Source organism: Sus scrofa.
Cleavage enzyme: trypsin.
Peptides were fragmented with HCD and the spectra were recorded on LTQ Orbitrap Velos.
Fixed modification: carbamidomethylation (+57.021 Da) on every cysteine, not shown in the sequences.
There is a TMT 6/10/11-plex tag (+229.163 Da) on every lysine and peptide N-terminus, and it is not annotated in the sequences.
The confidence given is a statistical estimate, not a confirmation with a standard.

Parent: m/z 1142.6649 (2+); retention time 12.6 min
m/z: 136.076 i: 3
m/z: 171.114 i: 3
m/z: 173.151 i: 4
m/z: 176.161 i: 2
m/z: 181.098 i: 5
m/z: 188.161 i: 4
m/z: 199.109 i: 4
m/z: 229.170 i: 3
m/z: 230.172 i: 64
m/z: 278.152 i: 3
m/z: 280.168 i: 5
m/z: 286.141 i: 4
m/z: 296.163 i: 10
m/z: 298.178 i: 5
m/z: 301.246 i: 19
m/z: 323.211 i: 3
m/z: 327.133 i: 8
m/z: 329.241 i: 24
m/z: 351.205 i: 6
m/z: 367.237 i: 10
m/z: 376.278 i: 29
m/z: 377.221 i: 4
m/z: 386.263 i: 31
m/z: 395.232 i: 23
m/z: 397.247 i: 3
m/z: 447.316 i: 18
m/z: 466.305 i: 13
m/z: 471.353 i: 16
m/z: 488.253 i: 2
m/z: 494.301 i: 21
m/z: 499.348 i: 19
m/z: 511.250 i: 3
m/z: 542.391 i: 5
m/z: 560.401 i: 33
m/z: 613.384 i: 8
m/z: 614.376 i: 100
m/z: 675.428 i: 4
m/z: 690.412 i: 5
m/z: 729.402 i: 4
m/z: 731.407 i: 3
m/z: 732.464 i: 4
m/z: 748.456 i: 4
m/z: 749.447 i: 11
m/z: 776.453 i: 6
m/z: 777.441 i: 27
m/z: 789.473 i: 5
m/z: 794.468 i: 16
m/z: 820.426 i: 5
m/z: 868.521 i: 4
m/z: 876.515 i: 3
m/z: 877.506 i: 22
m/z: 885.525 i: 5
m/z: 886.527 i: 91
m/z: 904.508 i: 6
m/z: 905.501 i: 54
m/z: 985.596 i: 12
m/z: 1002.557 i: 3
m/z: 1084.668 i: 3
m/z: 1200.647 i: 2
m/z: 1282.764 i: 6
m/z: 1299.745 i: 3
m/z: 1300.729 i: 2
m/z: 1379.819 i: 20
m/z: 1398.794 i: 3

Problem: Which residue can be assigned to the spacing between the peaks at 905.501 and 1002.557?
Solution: Subtraction gives 97.056, which matches the residue mass of proline (P) (97.053).

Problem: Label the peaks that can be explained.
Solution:
mz,ion
376.278,y1
447.316,y2
560.401,y3
675.428,y4
789.473,y6
886.527,y7
985.596,y8
1084.668,y9
1282.764,y11
1379.819,y12
690.412,y12(2+)
329.241,b1
386.263,b2
499.348,b3
776.453,b5
905.501,b6
1002.557,b7
1200.647,b9
1398.794,b11
542.391,y3-18
868.521,y7-18
301.246,a1
471.353,a3
748.456,a5
877.506,a6
171.114,GI internal
181.098,PT-18 internal
199.109,PT internal
278.152,PPT-18 internal
280.168,PTV-18 internal
286.141,GDL internal
296.163,PPT internal
298.178,PTV internal
327.133,PGGD internal
395.232,PPTV internal
397.247,PTVV internal
494.301,PPTVV internal
136.076,Y immonium
230.172,intact tag

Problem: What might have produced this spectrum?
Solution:
  VGINYEPPTVVPGGDLAK 99%

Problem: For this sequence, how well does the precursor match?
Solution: The theoretical value, m/z 1142.6513, yields a relative error of +11.9 ppm.

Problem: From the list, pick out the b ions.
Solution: b1, b2, b3, b5, b6, b7, b9 and b11.

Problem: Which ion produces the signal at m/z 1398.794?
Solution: m/z 1398.794 is b11: the first 11 residues (VGINYEPPTVV), charge 1+.